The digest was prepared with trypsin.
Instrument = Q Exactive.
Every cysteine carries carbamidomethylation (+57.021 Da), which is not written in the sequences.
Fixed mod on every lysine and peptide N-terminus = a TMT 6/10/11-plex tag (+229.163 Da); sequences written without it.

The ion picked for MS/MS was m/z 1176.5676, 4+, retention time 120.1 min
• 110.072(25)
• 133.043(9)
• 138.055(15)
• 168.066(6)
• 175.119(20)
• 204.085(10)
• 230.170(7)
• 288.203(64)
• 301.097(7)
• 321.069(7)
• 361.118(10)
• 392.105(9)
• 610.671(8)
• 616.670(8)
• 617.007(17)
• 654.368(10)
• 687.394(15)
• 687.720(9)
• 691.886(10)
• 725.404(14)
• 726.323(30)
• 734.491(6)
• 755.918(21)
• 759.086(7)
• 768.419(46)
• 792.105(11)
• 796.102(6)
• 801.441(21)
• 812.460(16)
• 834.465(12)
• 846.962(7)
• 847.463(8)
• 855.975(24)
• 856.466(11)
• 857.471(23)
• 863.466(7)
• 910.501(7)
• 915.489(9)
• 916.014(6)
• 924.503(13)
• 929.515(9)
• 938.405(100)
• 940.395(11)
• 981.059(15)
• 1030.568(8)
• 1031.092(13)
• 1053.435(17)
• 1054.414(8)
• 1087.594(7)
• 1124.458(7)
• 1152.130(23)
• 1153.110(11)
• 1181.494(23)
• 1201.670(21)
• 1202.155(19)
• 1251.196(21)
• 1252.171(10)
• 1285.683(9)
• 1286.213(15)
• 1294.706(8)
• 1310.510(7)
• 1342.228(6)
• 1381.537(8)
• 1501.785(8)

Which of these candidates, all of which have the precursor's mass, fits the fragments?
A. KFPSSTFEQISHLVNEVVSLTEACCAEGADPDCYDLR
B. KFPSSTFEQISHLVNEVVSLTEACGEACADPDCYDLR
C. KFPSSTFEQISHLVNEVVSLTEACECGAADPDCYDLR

A, that is, KFPSSTFEQISHLVNEVVSLTEACCAEGADPDCYDLR. b and y ions matched: 29 for A, 27 for B and 27 for C.

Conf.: confident
Peak annotations: y1 (175.119); y2 (288.203); y5 (726.323); y7 (938.405); y8 (1053.435); y9 (1124.458); y10 (1181.494); y11 (1310.510); b2 (734.491); b8 2+ (691.886); b9 2+ (755.918); b10 2+ (812.460); b11 2+ (855.975); b12 2+ (924.503); b12 3+ (616.670); b13 2+ (981.059); b13 3+ (654.368); b14 2+ (1030.568); b14 3+ (687.394); b15 2+ (1087.594); b15 3+ (725.404); b16 2+ (1152.130); b16 3+ (768.419); b17 2+ (1201.670); b17 3+ (801.441); b18 2+ (1251.196); b18 3+ (834.465); b19 2+ (1294.706); b19 3+ (863.466); b11-H2O 2+ (846.962); b11-NH3 2+ (847.463); b12-H2O 2+ (915.489); b19-H2O 2+ (1285.683); b19-NH3 2+ (1286.213); b20-H2O 2+ (1342.228); int CC (321.069); int EAC (361.118); int ACC (392.105); imm H (110.072); imm C(cam) (133.043); whole tag (230.170); b12 3+ isotope (617.007)